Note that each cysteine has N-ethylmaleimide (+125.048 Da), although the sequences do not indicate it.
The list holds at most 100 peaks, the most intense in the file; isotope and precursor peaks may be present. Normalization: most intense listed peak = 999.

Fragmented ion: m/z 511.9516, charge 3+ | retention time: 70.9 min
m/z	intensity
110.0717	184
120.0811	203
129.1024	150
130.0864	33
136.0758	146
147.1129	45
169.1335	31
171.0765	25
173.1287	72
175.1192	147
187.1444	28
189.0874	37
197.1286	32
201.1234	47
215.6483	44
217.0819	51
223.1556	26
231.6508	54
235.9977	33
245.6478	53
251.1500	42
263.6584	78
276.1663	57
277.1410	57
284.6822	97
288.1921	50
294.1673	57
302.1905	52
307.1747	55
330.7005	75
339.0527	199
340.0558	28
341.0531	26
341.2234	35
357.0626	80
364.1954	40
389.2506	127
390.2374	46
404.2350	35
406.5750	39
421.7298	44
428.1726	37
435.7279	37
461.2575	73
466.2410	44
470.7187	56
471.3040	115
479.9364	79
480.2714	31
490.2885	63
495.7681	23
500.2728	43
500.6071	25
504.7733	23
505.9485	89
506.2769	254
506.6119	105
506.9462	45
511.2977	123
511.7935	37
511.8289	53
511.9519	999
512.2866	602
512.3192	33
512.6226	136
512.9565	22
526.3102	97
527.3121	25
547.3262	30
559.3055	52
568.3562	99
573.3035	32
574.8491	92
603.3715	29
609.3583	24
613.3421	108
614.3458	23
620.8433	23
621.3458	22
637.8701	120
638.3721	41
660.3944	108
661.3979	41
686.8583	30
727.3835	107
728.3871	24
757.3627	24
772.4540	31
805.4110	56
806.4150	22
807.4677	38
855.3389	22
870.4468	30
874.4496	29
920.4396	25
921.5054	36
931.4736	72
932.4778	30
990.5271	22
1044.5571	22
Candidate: HRPVIGFNSHLTR
P(correct): 99%
Molecular formula: C68H108N24O17 | Calculated monoisotopic mass: 1532.8324 Da | Intensity explained: 63% | Bonds covered: 10 of 12 | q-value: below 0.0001 | Protein: 5'-3' exoribonuclease 2 homolog (Rat1, Q9VM71) | Residues: 767-779 | Neutral mass: 1532.833 Da | Stretches of unproven order: H1-R2, P3-V4
Annotation: precursor^3+ = 511.9519 | precursor^3+ M+1 = 512.2866 | precursor-NH3^3+ = 506.2769 | immonium F = 120.0811 | immonium H = 110.0717 | y1 = 175.1192 | precursor^3+ M+2 = 512.6226 | y3 = 389.2506 | y5 = 613.3421 | b6 = 660.3944 | y6 = 727.3835 | precursor-NH3^3+ M+1 = 506.6119 | y4 = 526.3102 | precursor-H2O^3+ = 505.9485 | y4^2+ = 263.6584 | b6^2+ = 330.7005 | b8^2+ = 461.2575 | y8 = 931.4736 | b4 = 490.2885 | b2 = 294.1673 | y2 = 276.1663 | b2-NH3 = 277.1410 | y5^2+ = 307.1747 | b4^2+ = 245.6478 | b5^2+ = 302.1905 | precursor-NH3^3+ M+2 = 506.9462 | y8^2+ = 466.2410 | internal HL = 251.1500 | b6 M+1 = 661.3979 | y6^2+ = 364.1954 | b7 = 807.4677 | b8 = 921.5054 | b7^2+ = 404.2350 | internal PV = 197.1286 | b10^2+ = 573.3035 | internal PV-CO = 169.1335 | y8 M+1 = 932.4778 | y7 = 874.4496 | b5 = 603.3715 | internal HL-CO = 223.1556 | y4 M+1 = 527.3121 | y6 M+1 = 728.3871 | y11^2+ = 620.8433 | b9^2+ = 504.7733 | b9-H2O^2+ = 495.7681 | y5 M+1 = 614.3458 | y9 = 1044.5571 | y11^2+ M+1 = 621.3458 | precursor^3+ M+3 = 512.9565 | b9-H2O = 990.5271

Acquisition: Sample source (organism): Drosophila melanogaster. Sample conditions: strain: S2R+; material: cells; genotype: control knockdown (lacZ dsRNA). Enzyme: trypsin. Run on Q Exactive Plus, fragmented with HCD.